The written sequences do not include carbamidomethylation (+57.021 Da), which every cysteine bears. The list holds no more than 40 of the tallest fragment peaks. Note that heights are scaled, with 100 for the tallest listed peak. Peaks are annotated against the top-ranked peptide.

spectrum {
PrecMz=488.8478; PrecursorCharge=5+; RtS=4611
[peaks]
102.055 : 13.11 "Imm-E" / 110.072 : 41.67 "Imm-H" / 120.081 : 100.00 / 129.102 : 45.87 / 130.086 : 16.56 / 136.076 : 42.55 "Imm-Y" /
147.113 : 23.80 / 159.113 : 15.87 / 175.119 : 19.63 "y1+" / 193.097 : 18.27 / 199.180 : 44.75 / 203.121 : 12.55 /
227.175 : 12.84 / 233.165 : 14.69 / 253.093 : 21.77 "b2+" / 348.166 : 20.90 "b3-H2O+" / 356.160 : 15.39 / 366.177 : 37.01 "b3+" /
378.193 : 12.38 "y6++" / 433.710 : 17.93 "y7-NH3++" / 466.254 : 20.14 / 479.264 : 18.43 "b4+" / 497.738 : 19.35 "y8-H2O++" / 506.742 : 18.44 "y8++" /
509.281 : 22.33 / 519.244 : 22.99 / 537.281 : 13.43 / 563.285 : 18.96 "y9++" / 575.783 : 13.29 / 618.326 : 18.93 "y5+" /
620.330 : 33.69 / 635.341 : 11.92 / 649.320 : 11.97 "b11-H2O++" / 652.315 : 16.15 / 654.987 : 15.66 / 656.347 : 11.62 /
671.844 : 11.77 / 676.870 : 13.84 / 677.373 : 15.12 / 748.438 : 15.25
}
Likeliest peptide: HDLLSSYKEELLEQHQESVR
How sure: fairly confident, 90%
Molecular formula: C105H166N30O37
Precursor error: -0.2 ppm
Share of listed intensity explained: 37%

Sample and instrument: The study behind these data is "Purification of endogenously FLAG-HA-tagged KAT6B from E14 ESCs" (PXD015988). Taxonomy: Mus musculus. Enzyme used for proteolysis: trypsin. Tandem mass spectra were obtained on Orbitrap Fusion Lumos by means of HCD fragmentation.